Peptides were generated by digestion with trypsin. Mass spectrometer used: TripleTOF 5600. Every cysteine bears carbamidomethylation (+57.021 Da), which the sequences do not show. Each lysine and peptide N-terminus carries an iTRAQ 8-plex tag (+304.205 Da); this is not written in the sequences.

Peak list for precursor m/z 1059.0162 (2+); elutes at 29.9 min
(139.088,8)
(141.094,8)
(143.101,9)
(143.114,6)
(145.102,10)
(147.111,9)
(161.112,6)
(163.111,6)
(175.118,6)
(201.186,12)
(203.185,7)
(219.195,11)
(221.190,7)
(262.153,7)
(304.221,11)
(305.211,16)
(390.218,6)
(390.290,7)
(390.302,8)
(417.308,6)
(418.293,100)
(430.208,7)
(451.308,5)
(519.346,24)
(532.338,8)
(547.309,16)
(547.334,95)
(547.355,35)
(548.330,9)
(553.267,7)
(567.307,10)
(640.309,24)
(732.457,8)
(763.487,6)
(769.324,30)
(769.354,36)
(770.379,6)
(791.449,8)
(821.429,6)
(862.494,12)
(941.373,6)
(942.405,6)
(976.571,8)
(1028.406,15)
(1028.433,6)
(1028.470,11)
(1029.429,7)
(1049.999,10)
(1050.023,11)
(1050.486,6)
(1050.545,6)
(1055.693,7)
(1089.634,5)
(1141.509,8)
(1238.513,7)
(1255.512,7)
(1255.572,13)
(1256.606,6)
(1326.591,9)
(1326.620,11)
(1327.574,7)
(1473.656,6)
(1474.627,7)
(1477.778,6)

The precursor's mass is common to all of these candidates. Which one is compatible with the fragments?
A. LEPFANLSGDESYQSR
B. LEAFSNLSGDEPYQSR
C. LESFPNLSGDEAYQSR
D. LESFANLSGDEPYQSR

Answer: A
b and y ions with a match: 19 for A, 6 for B, 6 for C and 6 for D.

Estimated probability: 99%
Ions assigned: y1 at 175.12, y2 at 262.15, whole tag at 305.21, y3 at 390.22, a1 at 390.30, b1 at 418.29, internal PFAN at 430.21, a2 at 519.35, b2 at 547.33, b2+i at 548.33, y4 at 553.27, y5 at 640.31, y6 at 769.35, b4 at 791.45, b5 at 862.49, y8 at 941.37, b6 at 976.57, y9 at 1028.43, p-18^2 at 1050.02, p-17^2 at 1050.49, b7 at 1089.63, y10 at 1141.51, y11-17 at 1238.51, y11 at 1255.57, y12 at 1326.59, y12+i at 1327.57, y13 at 1473.66, b11 at 1477.78